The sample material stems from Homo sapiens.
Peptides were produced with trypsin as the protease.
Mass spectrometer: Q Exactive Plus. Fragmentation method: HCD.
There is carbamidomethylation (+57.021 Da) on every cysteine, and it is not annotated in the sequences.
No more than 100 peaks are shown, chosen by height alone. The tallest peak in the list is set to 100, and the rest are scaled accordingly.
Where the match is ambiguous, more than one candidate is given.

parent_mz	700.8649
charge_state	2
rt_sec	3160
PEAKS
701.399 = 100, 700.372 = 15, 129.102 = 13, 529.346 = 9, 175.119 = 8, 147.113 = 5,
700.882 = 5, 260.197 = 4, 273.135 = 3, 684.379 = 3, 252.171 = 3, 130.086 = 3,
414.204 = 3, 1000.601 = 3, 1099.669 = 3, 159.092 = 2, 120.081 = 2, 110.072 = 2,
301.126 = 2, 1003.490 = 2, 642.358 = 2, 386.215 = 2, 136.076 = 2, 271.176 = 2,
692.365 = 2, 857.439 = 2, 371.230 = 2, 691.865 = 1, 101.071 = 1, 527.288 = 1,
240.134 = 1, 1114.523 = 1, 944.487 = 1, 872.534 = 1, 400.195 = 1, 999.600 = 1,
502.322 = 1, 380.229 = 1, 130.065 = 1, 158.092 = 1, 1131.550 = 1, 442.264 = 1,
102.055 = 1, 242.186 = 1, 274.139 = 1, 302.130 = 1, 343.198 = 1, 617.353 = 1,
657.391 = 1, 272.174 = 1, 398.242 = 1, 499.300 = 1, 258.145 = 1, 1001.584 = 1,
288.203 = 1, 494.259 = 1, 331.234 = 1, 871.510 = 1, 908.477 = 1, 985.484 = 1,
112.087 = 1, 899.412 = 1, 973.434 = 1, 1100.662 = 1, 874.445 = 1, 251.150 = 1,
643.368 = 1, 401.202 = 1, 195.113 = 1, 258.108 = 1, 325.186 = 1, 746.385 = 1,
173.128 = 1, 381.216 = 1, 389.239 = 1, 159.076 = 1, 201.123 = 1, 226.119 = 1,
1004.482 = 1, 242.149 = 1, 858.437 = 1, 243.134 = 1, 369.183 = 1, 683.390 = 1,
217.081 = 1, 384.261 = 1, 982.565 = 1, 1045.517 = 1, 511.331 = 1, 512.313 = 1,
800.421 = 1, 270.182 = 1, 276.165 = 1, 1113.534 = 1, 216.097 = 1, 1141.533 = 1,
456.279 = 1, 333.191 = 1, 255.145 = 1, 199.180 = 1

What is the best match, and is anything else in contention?
[+27.9949]-IKQEQEDLELK
Confidence: 0.90

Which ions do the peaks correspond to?
101.071: imm(Q) | 102.055: imm(E) | 129.102: y1-H2O | 130.086: y1-NH3 | 147.113: y1 | 242.186: a2 | 252.171: b2-H2O | 260.197: y2 | 270.182: b2 | 371.230: y3-H2O | 380.229: b3-H2O | 381.216: b3-NH3 | 389.239: y3 | 398.242: b3 | 502.322: y4 | 527.288: b4 | 617.353: y5 | 691.865: precursor-H2O++ | 692.365: precursor-NH3++ | 746.385: y6 | 857.439: y7-NH3 | 858.437: y7-NH3 13C | 874.445: y7 | 899.412: b7 | 985.484: y8-H2O | 1003.490: y8 | 1113.534: y9-H2O | 1114.523: y9-NH3 | 1131.550: y9 | 1141.533: b9

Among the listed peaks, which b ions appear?
b2, b3, b4, b7 and b9.